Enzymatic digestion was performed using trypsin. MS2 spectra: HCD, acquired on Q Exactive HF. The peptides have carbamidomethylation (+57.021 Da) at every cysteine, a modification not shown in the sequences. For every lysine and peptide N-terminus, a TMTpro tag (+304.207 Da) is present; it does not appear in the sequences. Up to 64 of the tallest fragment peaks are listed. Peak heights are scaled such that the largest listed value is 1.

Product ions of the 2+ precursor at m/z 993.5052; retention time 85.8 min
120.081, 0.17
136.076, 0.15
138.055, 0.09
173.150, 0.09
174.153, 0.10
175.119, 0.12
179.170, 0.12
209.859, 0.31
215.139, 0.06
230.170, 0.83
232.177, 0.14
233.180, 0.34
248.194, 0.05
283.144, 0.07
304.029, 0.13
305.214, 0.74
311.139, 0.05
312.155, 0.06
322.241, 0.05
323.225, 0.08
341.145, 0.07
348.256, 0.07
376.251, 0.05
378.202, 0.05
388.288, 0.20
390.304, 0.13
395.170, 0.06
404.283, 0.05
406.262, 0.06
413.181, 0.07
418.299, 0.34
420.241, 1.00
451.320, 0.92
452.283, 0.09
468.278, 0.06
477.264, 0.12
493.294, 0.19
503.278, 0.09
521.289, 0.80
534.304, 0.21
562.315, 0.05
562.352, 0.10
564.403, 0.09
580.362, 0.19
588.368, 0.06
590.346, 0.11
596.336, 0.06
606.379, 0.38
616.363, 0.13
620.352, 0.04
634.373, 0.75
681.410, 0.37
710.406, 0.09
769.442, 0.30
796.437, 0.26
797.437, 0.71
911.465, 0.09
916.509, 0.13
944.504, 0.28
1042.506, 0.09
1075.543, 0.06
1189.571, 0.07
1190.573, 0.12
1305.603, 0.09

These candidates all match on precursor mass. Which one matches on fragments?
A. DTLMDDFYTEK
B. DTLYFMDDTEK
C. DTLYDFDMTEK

It's B: DTLYFMDDTEK.

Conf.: 0.99
Assignments:
m/z 120.081: F immonium
m/z 136.076: Y immonium
m/z 215.139: internal-TL
m/z 283.144: internal-YF-CO
m/z 305.214: cleaved tag
m/z 311.139: internal-YF
m/z 378.202: internal-TLY
m/z 420.241: b1
m/z 451.320: y1
m/z 493.294: a2
m/z 503.278: b2-H2O
m/z 521.289: b2
m/z 562.352: y2-H2O
m/z 580.362: y2
m/z 606.379: a3
m/z 616.363: b3-H2O
m/z 634.373: b3
m/z 681.410: y3
m/z 769.442: a4
m/z 796.437: y4
m/z 797.437: b4
m/z 911.465: y5
m/z 916.509: a5
m/z 944.504: b5
m/z 1042.506: y6
m/z 1075.543: b6
m/z 1189.571: y7
m/z 1190.573: b7
m/z 1305.603: b8